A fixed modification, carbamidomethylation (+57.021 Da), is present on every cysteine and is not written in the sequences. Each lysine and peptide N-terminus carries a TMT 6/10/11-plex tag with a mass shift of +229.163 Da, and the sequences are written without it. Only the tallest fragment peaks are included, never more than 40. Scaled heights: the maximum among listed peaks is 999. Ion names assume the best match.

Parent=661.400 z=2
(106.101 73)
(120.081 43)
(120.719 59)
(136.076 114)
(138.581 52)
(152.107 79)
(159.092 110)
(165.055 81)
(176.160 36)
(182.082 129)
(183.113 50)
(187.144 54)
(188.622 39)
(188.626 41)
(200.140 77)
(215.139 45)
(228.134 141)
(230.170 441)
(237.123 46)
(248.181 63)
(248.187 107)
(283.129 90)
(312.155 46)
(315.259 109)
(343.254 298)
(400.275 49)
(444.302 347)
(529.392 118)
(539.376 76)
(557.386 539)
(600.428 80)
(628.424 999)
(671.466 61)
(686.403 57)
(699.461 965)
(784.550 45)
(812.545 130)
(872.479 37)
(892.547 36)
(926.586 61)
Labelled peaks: y1 +Y at 182.082, y2 +T at 283.129, b1 +L at 343.254, b2 +T at 444.302, b3 +L at 557.386, b4 +A at 628.424, b5 +A at 699.461, b6 +L at 812.545, b7 +N at 926.586, b3-H2O at 539.376, a1 at 315.259, a3 at 529.392, a4 at 600.428, a5 at 671.466, a6 at 784.550, internal-TL-CO at 187.144, internal-LN-CO at 200.140, internal-TL at 215.139, internal-LN at 228.134, imm Y at 136.076, tag ion at 230.170
Putative peptide: LTLAALNLTY
Estimated probability: 0.99
Formula: C59[13C]4H105N12[15N]O17
Calculated monoisotopic mass: 1320.7856 Da
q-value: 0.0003
Organism: Drosophila melanogaster
Observed mass: 1320.785 Da
Order not fixed by the main ion series: none

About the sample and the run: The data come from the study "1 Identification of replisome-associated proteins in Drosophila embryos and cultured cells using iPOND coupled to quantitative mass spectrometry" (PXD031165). Sampled organism(s): Drosophila melanogaster. The sample: material: whole embryos; time: 3-5 h after egg laying (post-MZT); extract: iPOND streptavidin pull-down of EdU-labelled nascent chromatin; multiplexed conditions: EdU pulse and thymidine chase replicates. Protease: trypsin. Dissociation method: HCD.